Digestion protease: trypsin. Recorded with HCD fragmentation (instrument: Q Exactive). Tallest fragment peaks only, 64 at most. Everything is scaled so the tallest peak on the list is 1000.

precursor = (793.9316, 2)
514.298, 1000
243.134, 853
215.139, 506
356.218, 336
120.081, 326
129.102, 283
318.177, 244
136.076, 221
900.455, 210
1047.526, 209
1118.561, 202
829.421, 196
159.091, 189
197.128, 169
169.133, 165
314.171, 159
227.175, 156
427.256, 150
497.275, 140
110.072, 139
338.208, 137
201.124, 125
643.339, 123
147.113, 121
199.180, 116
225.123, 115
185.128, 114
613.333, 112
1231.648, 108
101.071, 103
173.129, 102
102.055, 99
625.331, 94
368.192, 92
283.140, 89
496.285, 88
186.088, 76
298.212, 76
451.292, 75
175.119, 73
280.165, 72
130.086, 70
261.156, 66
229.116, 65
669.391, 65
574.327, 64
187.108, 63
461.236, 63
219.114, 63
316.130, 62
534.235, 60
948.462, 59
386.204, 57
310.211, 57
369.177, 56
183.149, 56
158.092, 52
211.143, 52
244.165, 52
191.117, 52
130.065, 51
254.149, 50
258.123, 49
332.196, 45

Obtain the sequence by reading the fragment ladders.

Neutral precursor mass: 1585.849 Da, from m/z 793.9316 at charge 2+.

y series, C-terminal end first, starting from the mass of water plus a proton (19.018):
y1 147.113: +128.095 = K
y2 261.156: +114.043 = N
y3 318.177: +57.021 = G
y5 514.298: +196.121 = a gap, perhaps P + V
y6 643.339: +129.041 = E
y7 829.421: +186.082 = W
y8 900.455: +71.034 = A
y9 1047.526: +147.071 = F
y10 1118.561: +71.035 = A
y11 1231.648: +113.087 = L/I
From the last y ion to the whole peptide (MH+): 355.21 = a gap of unknown composition

The b series is read from the N-terminus and starts from a proton (1.007):
b2 243.134: +242.127 = a gap, perhaps E + L/I, or K + N
b3 356.218: +113.084 = L/I

Combined: [242.127]LLAFAWE[196.121]GNK. These steps give only the mass of each gap. L is written for L/I.

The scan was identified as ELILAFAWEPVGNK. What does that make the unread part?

EL accounts for the 242.127 gap (calc. 242.127).
PV accounts for the 196.121 gap (calc. 196.121).
Calculated mass 1585.850 Da; observed 1585.849 Da.

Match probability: 99%
Peak annotations:
147.11,y1
261.16,y2
318.18,y3
514.30,y5
643.34,y6
829.42,y7
900.46,y8
1047.53,y9
1118.56,y10
1231.65,y11
243.13,b2
356.22,b3
129.10,y1-H2O
130.09,y1-NH3
497.28,y5-NH3
625.33,y6-H2O
225.12,b2-H2O
338.21,b3-H2O
451.29,b4-H2O
669.39,b6-H2O
102.06,a1
215.14,a2
169.13,PV-CO internal
185.13,LA internal
191.12,AF-CO internal
197.13,PV internal
199.18,LI-CO internal
219.11,AF internal
227.18,LI internal
254.15,PVG internal
258.12,AW internal
298.21,ILA internal
316.13,WE internal
332.20,LAF internal
368.19,PVGN internal
534.24,FAWE internal
120.08,F immonium
159.09,W immonium